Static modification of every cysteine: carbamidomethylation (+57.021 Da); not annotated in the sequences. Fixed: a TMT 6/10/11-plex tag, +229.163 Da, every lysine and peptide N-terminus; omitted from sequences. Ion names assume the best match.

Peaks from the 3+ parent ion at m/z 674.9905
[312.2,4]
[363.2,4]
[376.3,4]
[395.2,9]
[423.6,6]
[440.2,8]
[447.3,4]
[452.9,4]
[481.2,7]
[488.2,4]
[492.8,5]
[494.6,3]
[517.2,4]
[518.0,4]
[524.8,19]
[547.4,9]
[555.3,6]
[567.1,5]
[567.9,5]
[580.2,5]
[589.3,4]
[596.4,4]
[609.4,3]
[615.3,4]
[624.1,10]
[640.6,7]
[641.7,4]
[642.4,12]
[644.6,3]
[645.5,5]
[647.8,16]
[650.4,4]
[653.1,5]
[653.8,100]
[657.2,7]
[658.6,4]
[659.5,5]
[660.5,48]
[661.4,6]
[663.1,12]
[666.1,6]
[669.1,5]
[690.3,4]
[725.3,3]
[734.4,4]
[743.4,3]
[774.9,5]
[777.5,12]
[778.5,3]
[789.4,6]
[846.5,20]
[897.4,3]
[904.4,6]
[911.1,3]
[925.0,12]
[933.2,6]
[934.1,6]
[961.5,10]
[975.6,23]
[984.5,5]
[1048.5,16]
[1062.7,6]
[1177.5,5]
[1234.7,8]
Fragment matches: [(312.2, "y(2)"), (395.2, "y(6)^2+"), (440.2, "y(3)"), (452.9, "y(7)^2+"), (481.2, "y(8)^2+"), (524.8, "y(9)^2+"), (547.4, "b(3)"), (555.3, "y(4)"), (589.3, "y(10)^2+"), (642.4, "y(5)"), (660.5, "b(4)"), (661.4, "b(4) M+1"), (789.4, "y(6)"), (846.5, "b(5)"), (904.4, "y(7)"), (925.0, "b(14)^2+"), (961.5, "y(8)"), (975.6, "b(6)"), (1048.5, "y(9)"), (1062.7, "b(7)"), (1177.5, "y(10)"), (1234.7, "b(9)")]
Best candidate: VFALWESGDM(+15.99)SDQHR - firm, 99%
Modified residues: oxidation on M10; Calculated monoisotopic mass: 2021.9468 Da; Precursor error: +1.4 ppm; Explained intensity: 44%

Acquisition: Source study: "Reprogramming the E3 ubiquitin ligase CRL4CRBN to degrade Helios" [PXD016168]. Source organism: Homo sapiens. Conditions of this sample: run type: fraction series; strain: Jurkat; material: cells; health: T-cell acute lymphoblastic leukemia cell line; time: 4 hours; tmt channels: vehicle (DMSO) x3, ALV1 1 µM, ALV2 1 µM; fraction: 19. Protein cleavage by trypsin. Precursors were fragmented using CID; instrument: Orbitrap Fusion Lumos. Fragments were measured at unit resolution, so match them within 0.5 m/z.